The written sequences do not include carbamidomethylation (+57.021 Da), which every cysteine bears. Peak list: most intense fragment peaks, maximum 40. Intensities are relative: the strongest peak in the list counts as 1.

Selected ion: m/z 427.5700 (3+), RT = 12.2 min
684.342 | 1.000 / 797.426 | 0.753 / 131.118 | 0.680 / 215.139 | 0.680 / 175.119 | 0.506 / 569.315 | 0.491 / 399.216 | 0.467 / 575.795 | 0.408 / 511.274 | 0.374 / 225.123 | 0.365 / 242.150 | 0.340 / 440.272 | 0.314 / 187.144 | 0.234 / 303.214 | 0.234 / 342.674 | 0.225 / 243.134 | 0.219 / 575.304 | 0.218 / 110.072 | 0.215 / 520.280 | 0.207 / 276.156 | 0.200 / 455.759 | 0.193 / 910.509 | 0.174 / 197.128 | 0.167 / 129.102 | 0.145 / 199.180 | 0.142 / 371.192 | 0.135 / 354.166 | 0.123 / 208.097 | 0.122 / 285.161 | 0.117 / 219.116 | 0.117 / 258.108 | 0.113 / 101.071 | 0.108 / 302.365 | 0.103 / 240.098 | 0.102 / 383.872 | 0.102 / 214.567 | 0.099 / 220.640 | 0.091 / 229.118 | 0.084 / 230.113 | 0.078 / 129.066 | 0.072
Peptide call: LQEIIDEHKR
ID confidence: 99%
Mods: none
Chemical formula: C55H93N17O18
Intensity explained: 81%
Backbone bonds with an ion: 8 of 9
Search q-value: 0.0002
Observed mass: 1279.688 Da
Order not shown by the fragments: L1-Q2
Peak assignments:
y1	175.119
y2	303.214
y3	440.272
y3++	220.640
y4	569.315
y4++	285.161
y5	684.342
y5++	342.674
y6	797.426
y6++	399.216
y7	910.509
y7++	455.759
y8++	520.280
b2	242.150
b3	371.192
y4-H2O++	276.156
y8-H2O++	511.274
y9-H2O++	575.304
y9-NH3++	575.795
b2-NH3	225.123
b3-NH3	354.166
int EI-CO	215.139
int ID	229.118
int QE-CO	230.113
int QE-H2O	240.098
int EI	243.134
int QE	258.108
Q immonium	101.071
H immonium	110.072

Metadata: The origin of the sample is Legionella pneumophila. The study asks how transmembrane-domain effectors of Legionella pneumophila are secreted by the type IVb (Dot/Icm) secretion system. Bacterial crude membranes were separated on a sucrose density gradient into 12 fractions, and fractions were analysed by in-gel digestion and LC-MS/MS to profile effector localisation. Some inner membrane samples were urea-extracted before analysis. Enzyme used for proteolysis: trypsin. For these measurements the instrument was Q Exactive and fragmentation was done by HCD.